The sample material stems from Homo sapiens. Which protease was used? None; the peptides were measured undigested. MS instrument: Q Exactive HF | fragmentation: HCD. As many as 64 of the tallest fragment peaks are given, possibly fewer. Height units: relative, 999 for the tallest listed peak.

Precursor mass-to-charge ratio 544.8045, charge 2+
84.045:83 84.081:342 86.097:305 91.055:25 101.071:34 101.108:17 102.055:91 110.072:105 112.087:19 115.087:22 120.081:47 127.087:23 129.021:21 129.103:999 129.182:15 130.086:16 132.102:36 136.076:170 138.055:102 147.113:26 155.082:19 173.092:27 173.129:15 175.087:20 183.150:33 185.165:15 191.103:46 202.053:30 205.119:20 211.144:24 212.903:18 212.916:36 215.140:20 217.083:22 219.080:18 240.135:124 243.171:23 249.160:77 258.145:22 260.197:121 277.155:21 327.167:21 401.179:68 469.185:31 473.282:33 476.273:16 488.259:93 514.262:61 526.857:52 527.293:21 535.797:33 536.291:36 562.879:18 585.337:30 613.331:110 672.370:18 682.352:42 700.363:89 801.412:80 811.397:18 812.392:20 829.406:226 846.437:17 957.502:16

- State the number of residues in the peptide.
  The peptide is 9 residues long.

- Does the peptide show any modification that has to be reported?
  No modifications to list.

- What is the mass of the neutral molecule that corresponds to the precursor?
  1087.594 Da; that is (m/z − 1.00728) times 2.

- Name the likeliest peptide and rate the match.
  REDLVSEKL (99%)

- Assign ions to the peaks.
  132.102: y1 | 260.197: y2 | 476.273: y4 | 401.179: b3 | 514.262: b4 | 613.331: b5 | 700.363: b6 | 829.406: b7 | 957.502: b8 | 243.171: y2-NH3 | 682.352: b6-H2O | 811.397: b7-H2O | 585.337: a5 | 672.370: a6 | 801.412: a7 | 535.797: precursor-H2O^2 | 536.291: precursor-NH3^2 | 84.045: Imm-E-H2O | 84.081: Imm-K-NH3 | 86.097: Imm-L/I | 101.108: Imm-K | 102.055: Imm-E | 112.087: Imm-R-NH3